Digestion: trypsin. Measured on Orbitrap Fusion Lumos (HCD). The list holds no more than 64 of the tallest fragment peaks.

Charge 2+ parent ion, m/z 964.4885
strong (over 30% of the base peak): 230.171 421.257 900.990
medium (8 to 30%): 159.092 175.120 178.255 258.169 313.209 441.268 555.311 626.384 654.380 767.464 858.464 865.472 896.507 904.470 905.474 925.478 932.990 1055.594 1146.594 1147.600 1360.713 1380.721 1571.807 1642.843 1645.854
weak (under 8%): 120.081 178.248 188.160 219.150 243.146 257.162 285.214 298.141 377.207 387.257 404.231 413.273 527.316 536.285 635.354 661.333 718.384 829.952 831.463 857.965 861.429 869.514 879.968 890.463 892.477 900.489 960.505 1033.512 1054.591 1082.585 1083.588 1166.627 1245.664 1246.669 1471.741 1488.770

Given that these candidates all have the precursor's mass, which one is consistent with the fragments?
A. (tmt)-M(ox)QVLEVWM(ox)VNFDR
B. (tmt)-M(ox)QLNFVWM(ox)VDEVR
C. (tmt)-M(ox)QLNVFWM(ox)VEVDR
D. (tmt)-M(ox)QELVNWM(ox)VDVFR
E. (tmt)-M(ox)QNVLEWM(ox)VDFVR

The answer is E, (tmt)-M(ox)QNVLEWM(ox)VDFVR. Per candidate, the matched b and y ions number 2 for A, 2 for B, 3 for C, 7 for D and 9 for E.

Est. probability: 0.99
Ions assigned:
ion	m/z
imm(F)	120.081
imm(W)	159.092
y1	175.120
cleaved tag	230.171
y2-NH3	257.162
b1	377.207
y3-NH3	404.231
y3	421.257
b2-CH4SO	441.268
y4	536.285
b3-CH4SO	555.311
y5	635.354
b4-CH4SO	654.380
b4	718.384
b5-CH4SO	767.464
b5	831.463
b6-CH4SO	896.507
y7-CH4SO	904.470
y7-CH4SO M+1	905.474
b6	960.505
y8-CH4SO	1033.512
b7-CH4SO	1082.585
b7	1146.594
y10-CH4SO	1245.664